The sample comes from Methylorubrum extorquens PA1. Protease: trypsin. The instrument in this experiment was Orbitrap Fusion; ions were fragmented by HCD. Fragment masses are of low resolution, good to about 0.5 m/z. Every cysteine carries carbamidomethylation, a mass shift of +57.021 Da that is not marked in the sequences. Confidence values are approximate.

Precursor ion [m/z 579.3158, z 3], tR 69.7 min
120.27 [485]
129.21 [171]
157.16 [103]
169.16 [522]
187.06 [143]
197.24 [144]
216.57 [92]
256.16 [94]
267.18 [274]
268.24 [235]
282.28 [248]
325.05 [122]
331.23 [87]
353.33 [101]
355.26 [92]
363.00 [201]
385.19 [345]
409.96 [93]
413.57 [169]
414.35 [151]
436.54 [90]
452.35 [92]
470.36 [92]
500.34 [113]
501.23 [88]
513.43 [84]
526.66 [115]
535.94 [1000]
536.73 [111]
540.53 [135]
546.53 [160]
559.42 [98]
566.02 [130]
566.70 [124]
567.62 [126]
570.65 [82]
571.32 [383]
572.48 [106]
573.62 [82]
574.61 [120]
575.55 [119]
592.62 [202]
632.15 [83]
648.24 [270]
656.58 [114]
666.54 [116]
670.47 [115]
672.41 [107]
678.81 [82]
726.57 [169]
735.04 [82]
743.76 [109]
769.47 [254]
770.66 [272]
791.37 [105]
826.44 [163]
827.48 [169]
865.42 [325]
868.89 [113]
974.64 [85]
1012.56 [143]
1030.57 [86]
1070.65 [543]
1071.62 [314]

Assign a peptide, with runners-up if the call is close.
VPALATLPFGPTAHMGR
Estimated confidence: 0.99
Lower-ranked matches: none in contention

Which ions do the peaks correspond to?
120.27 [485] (immonium F)
129.21 [171] (n/a)
157.16 [103] (y_1-H2O+)
169.16 [522] (a_2+)
187.06 [143] (n/a)
197.24 [144] (b_2+)
216.57 [92] (n/a)
256.16 [94] (n/a)
267.18 [274] (n/a)
268.24 [235] (n/a)
282.28 [248] (n/a)
325.05 [122] (n/a)
331.23 [87] (n/a)
353.33 [101] (a_4+)
355.26 [92] (n/a)
363.00 [201] (n/a)
385.19 [345] (y_7++)
409.96 [93] (n/a)
413.57 [169] (n/a)
414.35 [151] (n/a)
436.54 [90] (n/a)
452.35 [92] (b_5+)
470.36 [92] (n/a)
500.34 [113] (y_4+)
501.23 [88] (n/a)
513.43 [84] (n/a)
526.66 [115] (n/a)
535.94 [1000] (y_10++)
536.73 [111] (n/a)
540.53 [135] (n/a)
546.53 [160] (n/a)
559.42 [98] (n/a)
566.02 [130] (n/a)
566.70 [124] (n/a)
567.62 [126] (n/a)
570.65 [82] (n/a)
571.32 [383] (y_5+)
572.48 [106] (y_5+ 13C)
573.62 [82] (n/a)
574.61 [120] (n/a)
575.55 [119] (n/a)
592.62 [202] (y_11++)
632.15 [83] (n/a)
648.24 [270] (n/a)
656.58 [114] (n/a)
666.54 [116] (b_7+)
670.47 [115] (n/a)
672.41 [107] (y_6+)
678.81 [82] (n/a)
726.57 [169] (n/a)
735.04 [82] (y_14++)
743.76 [109] (n/a)
769.47 [254] (y_7+)
770.66 [272] (y_15++)
791.37 [105] (n/a)
826.44 [163] (y_8+)
827.48 [169] (n/a)
865.42 [325] (n/a)
868.89 [113] (n/a)
974.64 [85] (n/a)
1012.56 [143] (n/a)
1030.57 [86] (n/a)
1070.65 [543] (y_10+)
1071.62 [314] (y_10+ 13C)

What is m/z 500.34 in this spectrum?
The peak at m/z 500.34 is the ion y_4+, which here means the last 4 residues (HMGR), charge 1+.